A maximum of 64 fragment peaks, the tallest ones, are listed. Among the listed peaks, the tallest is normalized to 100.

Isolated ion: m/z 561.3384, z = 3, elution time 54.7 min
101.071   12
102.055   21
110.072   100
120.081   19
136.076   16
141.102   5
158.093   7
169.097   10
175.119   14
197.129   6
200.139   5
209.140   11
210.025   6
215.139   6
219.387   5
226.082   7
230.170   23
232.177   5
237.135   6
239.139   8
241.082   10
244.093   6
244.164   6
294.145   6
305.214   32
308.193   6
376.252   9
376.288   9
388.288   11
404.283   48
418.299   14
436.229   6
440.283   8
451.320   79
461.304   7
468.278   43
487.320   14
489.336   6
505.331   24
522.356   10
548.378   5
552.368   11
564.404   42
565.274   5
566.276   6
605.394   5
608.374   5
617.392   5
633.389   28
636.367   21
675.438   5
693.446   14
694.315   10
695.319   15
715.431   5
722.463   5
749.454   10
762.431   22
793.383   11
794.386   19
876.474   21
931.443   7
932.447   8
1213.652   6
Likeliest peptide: [TMTpro]-VTQENLELK[TMTpro]
ID confidence: confident
PTMs: a TMTpro tag on the N-terminus and a TMTpro tag on K9; Chemical formula: C62[13C]14H130N14[15N]4O23; Theoretical neutral mass: 1680.9907 Da; Precursor error: +1.6 ppm; Intensity explained: 40%; Cleavages seen: 8 of 8; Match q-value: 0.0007
Marked peaks: 451.32 = y1 | 564.40 = y2 | 693.45 = y3 | 404.28 = b1 | 505.33 = b2 | 633.39 = b3 | 762.43 = b4 | 876.47 = b5 | 675.44 = y3-18 | 487.32 = b2-18 | 376.29 = a1 | 605.39 = a3 | 101.07 = Imm-Q | 102.06 = Imm-E | 305.21 = whole tag
Looks chimeric with: [TMTpro]-YPALHVEENFR, charge 3, m/z 560.30; its peaks: 175.12 = y1 | 436.23 = y3 | 565.27 = y4 | 636.37 = b3 | 694.32 = y5 | 749.45 = b4 | 793.38 = y6

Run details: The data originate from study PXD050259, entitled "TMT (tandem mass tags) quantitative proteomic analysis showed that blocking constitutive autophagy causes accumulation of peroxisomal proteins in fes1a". The sample derives from Arabidopsis thaliana. Conditions of this sample: material: seedlings; medium: MS solid medium. The protease used was trypsin. Tandem mass spectra were obtained on Q Exactive HF by means of HCD fragmentation.